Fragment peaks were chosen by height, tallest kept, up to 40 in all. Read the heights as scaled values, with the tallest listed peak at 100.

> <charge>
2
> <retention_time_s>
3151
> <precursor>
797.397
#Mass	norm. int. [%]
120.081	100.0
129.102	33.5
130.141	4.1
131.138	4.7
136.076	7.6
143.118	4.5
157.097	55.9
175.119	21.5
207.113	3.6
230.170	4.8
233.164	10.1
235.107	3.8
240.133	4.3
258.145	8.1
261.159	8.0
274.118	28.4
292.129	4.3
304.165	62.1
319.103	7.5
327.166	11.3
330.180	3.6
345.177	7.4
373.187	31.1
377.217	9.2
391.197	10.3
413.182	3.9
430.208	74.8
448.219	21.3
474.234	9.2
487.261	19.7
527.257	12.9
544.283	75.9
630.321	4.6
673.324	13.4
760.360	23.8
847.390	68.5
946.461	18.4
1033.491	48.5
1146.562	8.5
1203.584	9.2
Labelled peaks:
y1: 175.119
y4: 487.261
y5: 544.283
y6: 673.324
y7: 760.360
y8: 847.390
y9: 946.461
y10: 1033.491
b1: 157.097
b2: 304.165
b3: 391.197
b4: 448.219
y5-NH3: 527.257
b3-H2O: 373.187
b4-H2O: 430.208
b6-H2O: 630.321
a1: 129.102
internal FS-CO: 207.113
internal FS: 235.107
internal SGL-H2O: 240.133
internal SGL: 258.145
internal FSG-H2O: 274.118
internal FSG: 292.129
internal SGLS: 345.177
imm. F: 120.081
Putative peptide: (carb)-LFSGLSVSSEGPSQR
Confidence: confident, 99%
Theoretical neutral mass: 1592.7794 Da
Intensity explained: 88%
Organism: Homo sapiens

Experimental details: The sample comes from Homo sapiens. Sample conditions: strain: U1810; material: lung cancer cell line cells; time: 32 h after transfection; method: TMT-10plex, HiRIEF, Q Exactive. Proteolytic enzyme: trypsin. Dissociation method: HCD.